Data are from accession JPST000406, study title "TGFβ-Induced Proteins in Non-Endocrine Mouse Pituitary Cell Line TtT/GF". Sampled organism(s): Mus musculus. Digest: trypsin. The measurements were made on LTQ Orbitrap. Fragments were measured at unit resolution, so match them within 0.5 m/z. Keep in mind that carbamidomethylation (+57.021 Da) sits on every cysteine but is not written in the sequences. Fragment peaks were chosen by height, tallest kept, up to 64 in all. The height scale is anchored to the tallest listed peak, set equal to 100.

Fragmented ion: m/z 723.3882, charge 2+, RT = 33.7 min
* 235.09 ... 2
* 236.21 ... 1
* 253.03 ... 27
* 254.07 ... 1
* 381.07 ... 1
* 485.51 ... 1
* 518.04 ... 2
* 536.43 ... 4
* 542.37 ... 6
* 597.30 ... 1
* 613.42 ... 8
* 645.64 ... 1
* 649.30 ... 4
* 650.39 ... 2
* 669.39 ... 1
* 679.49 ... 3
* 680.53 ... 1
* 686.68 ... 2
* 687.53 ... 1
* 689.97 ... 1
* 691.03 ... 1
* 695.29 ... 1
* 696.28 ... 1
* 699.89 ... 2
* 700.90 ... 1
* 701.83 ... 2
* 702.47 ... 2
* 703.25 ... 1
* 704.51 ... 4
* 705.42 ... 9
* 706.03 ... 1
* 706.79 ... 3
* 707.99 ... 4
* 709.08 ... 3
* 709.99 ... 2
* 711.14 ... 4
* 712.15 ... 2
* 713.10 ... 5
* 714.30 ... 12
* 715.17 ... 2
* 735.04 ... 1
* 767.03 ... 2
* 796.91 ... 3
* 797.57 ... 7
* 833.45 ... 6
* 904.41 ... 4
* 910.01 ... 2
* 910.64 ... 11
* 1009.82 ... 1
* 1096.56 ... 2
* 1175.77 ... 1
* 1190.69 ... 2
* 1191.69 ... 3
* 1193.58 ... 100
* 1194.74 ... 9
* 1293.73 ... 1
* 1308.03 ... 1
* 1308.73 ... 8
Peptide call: HDPSVIAIAGSSSAK(+6)
Reliability: very high
Theoretical neutral mass: 1444.7617 Da | Precursor mass error: +0.1 ppm | Matched intensity: 71% | Bonds covered: 6 of 14 | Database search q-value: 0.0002 | Protein match: Nuclear pore complex protein Nup160 (Nup160, Q9Z0W3) | Observed mass: 1444.762 Da
Fragment matches:
* 235.09 ... 2 (b2-H2O)
* 236.21 ... 1 (?)
* 253.03 ... 27 (b2)
* 254.07 ... 1 (?)
* 381.07 ... 1 (?)
* 485.51 ... 1 (?)
* 518.04 ... 2 (?)
* 536.43 ... 4 (b5)
* 542.37 ... 6 (y6)
* 597.30 ... 1 (?)
* 613.42 ... 8 (y7)
* 645.64 ... 1 (?)
* 649.30 ... 4 (b6)
* 650.39 ... 2 (b6 M+1)
* 669.39 ... 1 (?)
* 679.49 ... 3 (?)
* 680.53 ... 1 (?)
* 686.68 ... 2 (?)
* 687.53 ... 1 (?)
* 689.97 ... 1 (?)
* 691.03 ... 1 (?)
* 695.29 ... 1 (?)
* 696.28 ... 1 (?)
* 699.89 ... 2 (?)
* 700.90 ... 1 (?)
* 701.83 ... 2 (?)
* 702.47 ... 2 (b7-H2O)
* 703.25 ... 1 (?)
* 704.51 ... 4 (?)
* 705.42 ... 9 (?)
* 706.03 ... 1 (?)
* 706.79 ... 3 (?)
* 707.99 ... 4 (?)
* 709.08 ... 3 (?)
* 709.99 ... 2 (?)
* 711.14 ... 4 (?)
* 712.15 ... 2 (?)
* 713.10 ... 5 (?)
* 714.30 ... 12 (precursor-H2O++)
* 715.17 ... 2 (?)
* 735.04 ... 1 (?)
* 767.03 ... 2 (?)
* 796.91 ... 3 (?)
* 797.57 ... 7 (y9)
* 833.45 ... 6 (b8)
* 904.41 ... 4 (b9)
* 910.01 ... 2 (?)
* 910.64 ... 11 (y10)
* 1009.82 ... 1 (?)
* 1096.56 ... 2 (?)
* 1175.77 ... 1 (?)
* 1190.69 ... 2 (?)
* 1191.69 ... 3 (?)
* 1193.58 ... 100 (y13)
* 1194.74 ... 9 (y13 M+1)
* 1293.73 ... 1 (?)
* 1308.03 ... 1 (?)
* 1308.73 ... 8 (y14)